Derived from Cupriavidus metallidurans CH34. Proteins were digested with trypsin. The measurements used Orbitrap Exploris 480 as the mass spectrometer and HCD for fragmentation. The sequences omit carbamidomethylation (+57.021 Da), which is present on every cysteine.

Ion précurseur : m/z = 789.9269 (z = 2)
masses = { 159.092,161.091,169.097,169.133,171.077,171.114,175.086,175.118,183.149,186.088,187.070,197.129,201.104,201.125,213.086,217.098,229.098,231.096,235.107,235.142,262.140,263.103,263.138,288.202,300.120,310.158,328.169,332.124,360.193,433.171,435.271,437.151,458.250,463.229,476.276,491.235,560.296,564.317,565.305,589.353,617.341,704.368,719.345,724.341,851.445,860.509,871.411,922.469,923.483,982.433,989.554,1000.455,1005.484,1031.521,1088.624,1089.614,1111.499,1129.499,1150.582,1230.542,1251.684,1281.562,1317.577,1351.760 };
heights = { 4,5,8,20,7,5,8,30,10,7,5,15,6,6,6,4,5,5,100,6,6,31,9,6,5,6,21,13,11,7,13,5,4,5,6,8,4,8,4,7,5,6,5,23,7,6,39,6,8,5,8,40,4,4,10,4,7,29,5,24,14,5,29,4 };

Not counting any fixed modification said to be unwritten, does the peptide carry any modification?
None.

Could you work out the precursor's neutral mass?
Taking the proton mass 1.00728 off the m/z and then multiplying by 2 gives 1577.839 Da.

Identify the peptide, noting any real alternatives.
1. MPVYVEASILTLDK [very strong, 99%]

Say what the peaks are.
328.169,b3
1251.684,y11
1088.624,y10
491.235,b4
989.554,y9
589.353,y5
860.509,y8
476.276,y4
310.158,b3-H2O
262.140,y2
201.104,a2
229.098,b2
719.345,b6
617.341,y11-H2O++
Further peaks fit a co-eluting peptide: DFSTEEFCEFLR, charge 2, m/z 790.34; its peaks: y1 175.118, b2 263.103, y2 288.202, y3 435.271, y4 564.317, y5 724.341, y6 871.411, y7 1000.455, y8 1129.499, y9 1230.542, y10 1317.577